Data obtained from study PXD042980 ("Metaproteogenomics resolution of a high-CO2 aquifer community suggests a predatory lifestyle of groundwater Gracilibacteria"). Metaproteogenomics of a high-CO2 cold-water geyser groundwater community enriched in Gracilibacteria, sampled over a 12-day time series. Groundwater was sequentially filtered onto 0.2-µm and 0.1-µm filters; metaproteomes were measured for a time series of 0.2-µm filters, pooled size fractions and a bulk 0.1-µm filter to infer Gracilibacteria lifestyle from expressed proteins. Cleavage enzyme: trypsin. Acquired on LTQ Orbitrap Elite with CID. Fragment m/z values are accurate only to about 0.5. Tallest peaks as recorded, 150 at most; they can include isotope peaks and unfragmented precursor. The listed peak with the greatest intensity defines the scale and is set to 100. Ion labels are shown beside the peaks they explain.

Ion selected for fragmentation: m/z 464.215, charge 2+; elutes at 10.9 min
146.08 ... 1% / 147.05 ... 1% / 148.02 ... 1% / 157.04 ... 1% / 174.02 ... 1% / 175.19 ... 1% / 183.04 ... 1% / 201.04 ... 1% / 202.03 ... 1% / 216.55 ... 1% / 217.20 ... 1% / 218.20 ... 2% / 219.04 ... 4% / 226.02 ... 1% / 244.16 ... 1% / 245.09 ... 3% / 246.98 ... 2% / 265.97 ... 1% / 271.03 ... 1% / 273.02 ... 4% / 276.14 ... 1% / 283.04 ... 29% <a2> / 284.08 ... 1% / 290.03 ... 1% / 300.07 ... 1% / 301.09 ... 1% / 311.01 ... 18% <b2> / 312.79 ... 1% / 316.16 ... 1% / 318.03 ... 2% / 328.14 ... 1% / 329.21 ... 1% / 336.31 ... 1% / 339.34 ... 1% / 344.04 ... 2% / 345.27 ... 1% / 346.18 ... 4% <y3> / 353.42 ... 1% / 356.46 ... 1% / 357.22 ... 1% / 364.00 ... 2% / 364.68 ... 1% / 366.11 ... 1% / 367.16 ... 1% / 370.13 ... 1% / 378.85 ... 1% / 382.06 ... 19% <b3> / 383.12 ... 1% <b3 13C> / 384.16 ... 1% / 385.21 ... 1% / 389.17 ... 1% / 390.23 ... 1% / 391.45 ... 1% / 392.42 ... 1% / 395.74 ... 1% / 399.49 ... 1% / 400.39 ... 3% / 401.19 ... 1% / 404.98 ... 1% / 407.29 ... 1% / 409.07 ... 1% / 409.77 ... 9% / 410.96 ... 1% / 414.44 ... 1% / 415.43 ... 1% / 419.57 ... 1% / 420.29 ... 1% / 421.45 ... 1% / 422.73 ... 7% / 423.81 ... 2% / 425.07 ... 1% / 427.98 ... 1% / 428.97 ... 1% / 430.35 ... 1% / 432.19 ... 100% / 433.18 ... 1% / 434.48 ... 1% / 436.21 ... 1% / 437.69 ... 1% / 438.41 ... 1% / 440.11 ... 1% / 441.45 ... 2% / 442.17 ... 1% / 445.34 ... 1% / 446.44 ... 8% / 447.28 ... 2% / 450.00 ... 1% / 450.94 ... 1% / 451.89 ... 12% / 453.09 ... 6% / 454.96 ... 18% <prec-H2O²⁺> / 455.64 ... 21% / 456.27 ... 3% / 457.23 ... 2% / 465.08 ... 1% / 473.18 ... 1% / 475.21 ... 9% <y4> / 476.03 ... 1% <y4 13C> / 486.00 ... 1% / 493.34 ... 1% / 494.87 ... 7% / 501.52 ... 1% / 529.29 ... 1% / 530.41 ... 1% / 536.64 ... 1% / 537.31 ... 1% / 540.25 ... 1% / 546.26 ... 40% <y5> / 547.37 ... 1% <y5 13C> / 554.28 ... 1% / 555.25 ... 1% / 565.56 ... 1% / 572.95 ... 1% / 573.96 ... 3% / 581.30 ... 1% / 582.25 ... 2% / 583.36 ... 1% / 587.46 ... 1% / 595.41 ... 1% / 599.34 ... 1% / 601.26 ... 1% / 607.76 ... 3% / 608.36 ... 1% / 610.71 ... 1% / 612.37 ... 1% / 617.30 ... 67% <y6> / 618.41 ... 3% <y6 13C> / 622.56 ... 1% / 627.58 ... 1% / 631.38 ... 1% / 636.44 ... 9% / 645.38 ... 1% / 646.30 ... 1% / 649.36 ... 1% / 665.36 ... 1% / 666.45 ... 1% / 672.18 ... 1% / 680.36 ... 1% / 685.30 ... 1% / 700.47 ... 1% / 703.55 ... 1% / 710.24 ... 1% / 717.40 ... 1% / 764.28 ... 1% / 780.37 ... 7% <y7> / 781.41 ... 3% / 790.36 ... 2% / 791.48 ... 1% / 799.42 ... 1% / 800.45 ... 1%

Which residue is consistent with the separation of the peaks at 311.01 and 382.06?
The residue matching the gap of 71.05 is alanine (A), residue mass 71.04.

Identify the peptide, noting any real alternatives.
M[Oxidation]YAAEQAK
Conf.: almost certain

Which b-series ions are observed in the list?
b2 and b3.

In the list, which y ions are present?
y3, y4, y5, y6 and y7.